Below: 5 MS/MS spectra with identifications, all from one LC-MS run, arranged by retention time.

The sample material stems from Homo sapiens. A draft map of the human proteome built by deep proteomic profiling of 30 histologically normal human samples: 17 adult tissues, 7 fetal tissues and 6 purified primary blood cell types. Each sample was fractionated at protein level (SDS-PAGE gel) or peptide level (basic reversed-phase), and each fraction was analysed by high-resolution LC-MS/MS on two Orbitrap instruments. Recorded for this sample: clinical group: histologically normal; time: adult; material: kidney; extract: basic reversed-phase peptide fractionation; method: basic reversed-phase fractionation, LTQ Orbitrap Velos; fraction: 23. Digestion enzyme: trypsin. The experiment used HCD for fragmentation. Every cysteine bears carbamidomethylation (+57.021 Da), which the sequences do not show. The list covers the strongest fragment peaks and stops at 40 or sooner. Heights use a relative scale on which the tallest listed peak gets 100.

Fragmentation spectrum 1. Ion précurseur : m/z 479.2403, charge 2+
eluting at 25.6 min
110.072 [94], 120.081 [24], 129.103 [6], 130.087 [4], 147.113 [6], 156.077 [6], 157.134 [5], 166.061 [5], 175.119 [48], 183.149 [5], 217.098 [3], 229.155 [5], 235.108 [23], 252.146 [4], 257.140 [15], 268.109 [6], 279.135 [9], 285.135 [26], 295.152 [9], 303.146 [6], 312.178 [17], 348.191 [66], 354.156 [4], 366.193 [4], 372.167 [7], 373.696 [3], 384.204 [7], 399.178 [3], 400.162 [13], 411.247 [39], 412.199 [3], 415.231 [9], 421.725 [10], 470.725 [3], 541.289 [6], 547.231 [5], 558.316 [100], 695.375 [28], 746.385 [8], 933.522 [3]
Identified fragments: y4 = 558.316 | Imm-H = 110.072 | y5^2 = 348.191 | y1 = 175.119 | y3 = 411.247 | y5 = 695.375 | int. FH = 285.135 | Imm-F = 120.081 | a2 = 235.108 | y2 = 312.178 | int. FH-CO = 257.140 | b3 = 400.162 | y6^2 = 421.725 | y2-NH3 = 295.152 | a3 = 372.167 | int. HFV = 384.204 | y4-NH3 = 541.289 | b4 = 547.231 | prec-NH3^2 = 470.725
Hits:
1. N(+0.98)FHFVHR (confident, 99%)
Formula: C45H60N14O10
Protein's organism: Homo sapiens

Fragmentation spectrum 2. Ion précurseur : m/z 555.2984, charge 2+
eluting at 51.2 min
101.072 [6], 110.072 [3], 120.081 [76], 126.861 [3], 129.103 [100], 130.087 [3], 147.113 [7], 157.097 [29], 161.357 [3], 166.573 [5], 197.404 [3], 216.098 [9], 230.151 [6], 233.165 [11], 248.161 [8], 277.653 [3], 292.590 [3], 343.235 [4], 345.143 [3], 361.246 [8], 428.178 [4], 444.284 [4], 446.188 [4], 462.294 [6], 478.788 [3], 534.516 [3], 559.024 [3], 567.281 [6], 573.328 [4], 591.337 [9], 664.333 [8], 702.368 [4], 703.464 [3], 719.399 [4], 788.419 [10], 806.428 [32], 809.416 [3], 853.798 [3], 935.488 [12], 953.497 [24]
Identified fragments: a1 = 129.103 | Imm-F = 120.081 | y7 = 806.428 | b1 = 157.097 | y8 = 953.497 | y8-H2O = 935.488 | y7-H2O = 788.419 | int. SQ = 216.098 | y5 = 591.337 | y2 = 248.161 | y3 = 361.246 | y1 = 147.113 | y4 = 462.294 | y2-H2O = 230.151 | Imm-Q = 101.072 | y6-NH3 = 702.368 | y3-H2O = 343.235 | y4-H2O = 444.284 | int. SQET = 446.188 | y5-H2O = 573.328 | y6 = 719.399 | int. SQE = 345.143 | y1-NH3 = 130.087
Hits:
1. (+43.01)-IFSQETLTK (confident, 99%)
Formula: C49H80N12O17
Protein's organism: Homo sapiens

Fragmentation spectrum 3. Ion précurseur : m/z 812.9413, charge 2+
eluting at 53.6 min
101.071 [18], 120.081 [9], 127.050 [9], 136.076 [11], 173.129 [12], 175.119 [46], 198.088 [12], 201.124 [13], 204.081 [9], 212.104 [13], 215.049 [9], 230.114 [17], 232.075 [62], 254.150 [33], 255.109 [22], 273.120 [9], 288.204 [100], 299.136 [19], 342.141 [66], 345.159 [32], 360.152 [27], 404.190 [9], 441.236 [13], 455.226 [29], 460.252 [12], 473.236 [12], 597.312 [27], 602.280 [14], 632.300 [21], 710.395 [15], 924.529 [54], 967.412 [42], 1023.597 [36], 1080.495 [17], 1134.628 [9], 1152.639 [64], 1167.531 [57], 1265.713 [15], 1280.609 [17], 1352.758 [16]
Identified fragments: y2 = 288.204 | b3-H2O = 342.141 | y10 = 1152.639 | y8 = 924.529 | y1 = 175.119 | y9 = 1023.597 | b4-H2O = 455.226 | y5 = 597.312 | b3 = 360.152 | b2-H2O = 255.109 | Imm-Q = 101.071 | y12 = 1352.758 | y6 = 710.395 | y11 = 1265.713 | b5 = 602.280 | int. SI = 201.124 | y4 = 460.252 | int. SI-CO = 173.129 | b4 = 473.236 | b2 = 273.120 | y10-H2O = 1134.628
Hits:
1. (+43.01)-TQSIEVLTLHGDIR (confident, 99%)
Formula: C69H117N21O24
Protein's organism: Homo sapiens

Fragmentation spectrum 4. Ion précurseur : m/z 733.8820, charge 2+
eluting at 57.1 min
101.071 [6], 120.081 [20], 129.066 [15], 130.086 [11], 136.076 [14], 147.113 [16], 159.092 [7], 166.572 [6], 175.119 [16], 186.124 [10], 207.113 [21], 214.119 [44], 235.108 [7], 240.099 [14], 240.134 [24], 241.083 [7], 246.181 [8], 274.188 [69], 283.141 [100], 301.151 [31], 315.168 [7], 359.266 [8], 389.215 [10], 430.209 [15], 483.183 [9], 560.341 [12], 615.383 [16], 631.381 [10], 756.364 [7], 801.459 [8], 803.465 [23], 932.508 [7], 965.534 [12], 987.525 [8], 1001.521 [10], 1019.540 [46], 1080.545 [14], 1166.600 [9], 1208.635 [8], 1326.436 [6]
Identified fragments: b3-H2O = 283.141 | y10 = 1019.540 | b2 = 214.119 | b3 = 301.151 | y8 = 803.465 | int. SF-CO = 207.113 | Imm-F = 120.081 | y1 = 147.113 | b4-H2O = 430.209 | y5 = 560.341 | y1-NH3 = 130.086 | y6 = 631.381 | y10-H2O = 1001.521 | a2 = 186.124 | y11 = 1166.600 | y2 = 246.181 | y3 = 359.266 | int. SF = 235.108 | y9 = 932.508 | int. SNL = 315.168
Hits:
1. (+43.01)-GLSFSEATASNLVK (confident, 99%)
Formula: C63H103N17O23
Protein's organism: Homo sapiens

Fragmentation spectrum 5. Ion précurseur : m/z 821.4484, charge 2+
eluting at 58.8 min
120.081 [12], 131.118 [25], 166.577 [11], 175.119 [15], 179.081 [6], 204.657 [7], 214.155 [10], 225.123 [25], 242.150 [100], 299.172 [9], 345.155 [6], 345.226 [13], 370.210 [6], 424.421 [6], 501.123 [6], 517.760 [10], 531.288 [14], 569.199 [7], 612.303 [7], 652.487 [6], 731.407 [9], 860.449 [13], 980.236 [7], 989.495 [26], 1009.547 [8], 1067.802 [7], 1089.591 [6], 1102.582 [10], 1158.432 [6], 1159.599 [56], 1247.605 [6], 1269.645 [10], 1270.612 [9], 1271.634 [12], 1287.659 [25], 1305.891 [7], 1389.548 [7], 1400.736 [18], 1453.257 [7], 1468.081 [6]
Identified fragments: b2 = 242.150 | y11 = 1159.599 | y9 = 989.495 | y12 = 1287.659 | b2-NH3 = 225.123 | y13 = 1400.736 | y1 = 175.119 | y5 = 531.288 | y8 = 860.449 | y3 = 345.226 | y10 = 1102.582 | y12-H2O = 1269.645 | a2 = 214.155 | y7 = 731.407 | int. IQG = 299.172 | int. QIQ = 370.210
Hits:
1. LQIQGLQ(+0.98)ESLGEGIR (confident, 99%)
Formula: C70H120N20O25
Protein's organism: Homo sapiens